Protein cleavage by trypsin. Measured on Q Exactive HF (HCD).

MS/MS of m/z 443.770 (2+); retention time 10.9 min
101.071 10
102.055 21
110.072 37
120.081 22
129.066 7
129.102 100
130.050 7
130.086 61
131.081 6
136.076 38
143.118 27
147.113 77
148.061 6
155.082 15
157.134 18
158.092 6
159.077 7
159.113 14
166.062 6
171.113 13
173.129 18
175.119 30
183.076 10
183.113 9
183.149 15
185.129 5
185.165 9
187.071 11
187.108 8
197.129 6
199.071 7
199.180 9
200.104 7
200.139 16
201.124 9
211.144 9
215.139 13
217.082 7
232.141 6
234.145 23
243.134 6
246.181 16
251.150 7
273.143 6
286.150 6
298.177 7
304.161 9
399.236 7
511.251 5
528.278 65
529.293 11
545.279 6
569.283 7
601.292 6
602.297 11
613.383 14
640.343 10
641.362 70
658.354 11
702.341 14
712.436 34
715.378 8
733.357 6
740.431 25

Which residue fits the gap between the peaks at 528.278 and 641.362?
A difference of 113.084 is observed; it matches leucine or isoleucine (L/I), residue mass 113.084.

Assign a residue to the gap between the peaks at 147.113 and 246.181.
Subtraction gives 99.068, which matches the residue mass of valine (V) (99.068).

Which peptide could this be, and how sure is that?
RLEELVK
Estimated confidence: fairly confident

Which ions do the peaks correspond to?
{"y1": 147.113, "y2": 246.181, "b3": 399.236, "b4": 528.278, "b5": 641.362, "b6": 740.431, "y1-H2O": 129.102, "y1-NH3": 130.086, "b4-NH3": 511.251, "a6": 712.436, "E immonium": 102.055}